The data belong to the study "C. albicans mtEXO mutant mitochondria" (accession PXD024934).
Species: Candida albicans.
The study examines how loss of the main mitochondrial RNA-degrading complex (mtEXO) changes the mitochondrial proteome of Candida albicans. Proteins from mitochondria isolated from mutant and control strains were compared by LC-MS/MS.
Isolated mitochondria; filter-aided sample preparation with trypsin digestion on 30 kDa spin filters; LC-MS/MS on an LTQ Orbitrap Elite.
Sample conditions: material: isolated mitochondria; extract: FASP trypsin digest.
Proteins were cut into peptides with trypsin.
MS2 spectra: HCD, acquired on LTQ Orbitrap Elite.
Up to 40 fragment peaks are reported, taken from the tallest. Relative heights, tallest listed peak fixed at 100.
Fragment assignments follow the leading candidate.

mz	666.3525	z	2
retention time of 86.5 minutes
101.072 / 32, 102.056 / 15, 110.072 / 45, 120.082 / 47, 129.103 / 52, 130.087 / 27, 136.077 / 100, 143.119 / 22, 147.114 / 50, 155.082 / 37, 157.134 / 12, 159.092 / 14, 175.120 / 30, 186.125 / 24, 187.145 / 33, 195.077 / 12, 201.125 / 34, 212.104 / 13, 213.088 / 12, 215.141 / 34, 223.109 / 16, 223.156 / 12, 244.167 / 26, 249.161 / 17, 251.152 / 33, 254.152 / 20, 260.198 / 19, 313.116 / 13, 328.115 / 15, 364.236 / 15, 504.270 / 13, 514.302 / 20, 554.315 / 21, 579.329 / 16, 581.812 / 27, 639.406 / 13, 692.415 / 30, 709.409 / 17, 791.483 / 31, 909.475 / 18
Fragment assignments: y1 at 175.12 | y5 at 579.33 | y6 at 692.42 | y7 at 791.48 | b2 at 212.10 | b2-NH3 at 195.08 | internal PDD at 328.12 | Y immonium at 136.08
Putative peptide: NPDDVVIVAAYR (high, 90%)
Chemical formula: C59H94N16O19
Share of listed intensity explained: 24%
Species: Candida albicans
Precursor neutral mass: 1330.690 Da